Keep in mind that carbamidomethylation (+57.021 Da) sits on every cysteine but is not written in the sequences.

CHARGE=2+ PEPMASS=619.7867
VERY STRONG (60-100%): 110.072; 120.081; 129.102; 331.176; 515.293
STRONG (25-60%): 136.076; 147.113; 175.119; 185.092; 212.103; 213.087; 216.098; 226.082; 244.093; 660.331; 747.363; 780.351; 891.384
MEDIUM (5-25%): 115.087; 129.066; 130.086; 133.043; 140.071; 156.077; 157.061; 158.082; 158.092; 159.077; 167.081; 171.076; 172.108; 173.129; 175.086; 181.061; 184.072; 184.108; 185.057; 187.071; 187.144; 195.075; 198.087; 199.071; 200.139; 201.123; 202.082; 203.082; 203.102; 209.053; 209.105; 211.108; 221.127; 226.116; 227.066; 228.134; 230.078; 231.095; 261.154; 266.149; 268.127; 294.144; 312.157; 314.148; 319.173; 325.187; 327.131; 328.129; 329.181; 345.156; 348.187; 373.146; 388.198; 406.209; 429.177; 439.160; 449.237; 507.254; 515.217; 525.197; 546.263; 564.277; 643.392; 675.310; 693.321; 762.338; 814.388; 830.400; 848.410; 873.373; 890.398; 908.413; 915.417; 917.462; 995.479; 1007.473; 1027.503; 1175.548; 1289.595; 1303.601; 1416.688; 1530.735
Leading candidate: ENFTSPNTSNK (prob. 99%)
Chemical formula: C51H79N15O21
Mass error: +1.1 ppm
Interpreted peaks: 120.081 F immonium | 129.102 y1-H2O+ | 130.086 y1-NH3+ | 147.113 y1+ | 216.098 a2+ | 226.082 b2-H2O+ | 227.066 b2-NH3+ | 244.093 b2+ | 261.154 y2+ | 348.187 y3+ | 373.146 b3-H2O+ | 449.237 y4+ | 546.263 y10-H2O++ | 660.331 y6+ | 747.363 y7+ | 830.400 y8-H2O+ | 848.410 y8+ | 873.373 b8-H2O+ | 891.384 b8+ | 995.479 y9+

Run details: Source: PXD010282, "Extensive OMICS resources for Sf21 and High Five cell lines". The study's record names Spodoptera frugiperda and Trichoplusia ni. Sample conditions: strain: Sf21; material: cells; extract: tryptic peptides, high pH reversed-phase prefractionated; method: MaxQuant Andromeda peak list, HCD FTMS. The protease here was trypsin. Note that fragments of known charge are reported as if singly charged.